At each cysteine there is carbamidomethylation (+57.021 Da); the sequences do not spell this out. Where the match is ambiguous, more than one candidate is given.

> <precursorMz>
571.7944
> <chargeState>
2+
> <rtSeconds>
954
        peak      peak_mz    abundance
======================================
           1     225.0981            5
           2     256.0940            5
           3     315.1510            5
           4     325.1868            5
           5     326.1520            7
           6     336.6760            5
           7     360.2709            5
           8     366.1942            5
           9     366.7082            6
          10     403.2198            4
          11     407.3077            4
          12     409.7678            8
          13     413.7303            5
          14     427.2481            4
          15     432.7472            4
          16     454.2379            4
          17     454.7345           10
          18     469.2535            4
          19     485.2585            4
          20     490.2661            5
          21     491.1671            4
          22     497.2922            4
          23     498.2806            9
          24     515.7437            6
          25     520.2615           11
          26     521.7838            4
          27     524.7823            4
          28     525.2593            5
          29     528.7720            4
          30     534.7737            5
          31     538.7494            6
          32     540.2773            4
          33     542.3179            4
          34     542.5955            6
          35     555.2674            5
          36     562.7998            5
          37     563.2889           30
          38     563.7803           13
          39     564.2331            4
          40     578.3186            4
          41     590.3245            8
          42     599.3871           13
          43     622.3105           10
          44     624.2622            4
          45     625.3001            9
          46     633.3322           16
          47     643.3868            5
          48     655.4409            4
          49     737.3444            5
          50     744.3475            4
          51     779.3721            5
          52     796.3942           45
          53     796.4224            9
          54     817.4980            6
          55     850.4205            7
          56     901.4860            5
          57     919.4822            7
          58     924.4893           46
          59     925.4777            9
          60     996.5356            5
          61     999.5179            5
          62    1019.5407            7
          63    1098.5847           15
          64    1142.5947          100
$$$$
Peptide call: FAKYDVNTGK
Estimated confidence: 0.90
Also possible: none in contention
Modifications: none
Elemental formula: C52H79N13O16
Calculated monoisotopic mass: 1141.5768 Da
Peak labels: [(454.2379, "y8-NH3++"), (562.7998, "precursor-H2O++"), (563.2889, "precursor-NH3++"), (625.3001, "b5+"), (633.3322, "y6+"), (779.3721, "y7-NH3+"), (796.3942, "y7+"), (924.4893, "y8+")]

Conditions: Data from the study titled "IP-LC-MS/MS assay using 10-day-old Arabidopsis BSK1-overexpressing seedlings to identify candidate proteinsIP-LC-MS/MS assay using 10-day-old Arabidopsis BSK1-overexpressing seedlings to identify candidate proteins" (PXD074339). The sample is from Arabidopsis thaliana. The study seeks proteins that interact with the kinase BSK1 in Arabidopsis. Recorded for this sample: material: seedlings; time: 10 days; extract: anti-GFP immunoprecipitation. Protease for the digest: trypsin. Spectra from timsTOF Pro, fragmentation method CID.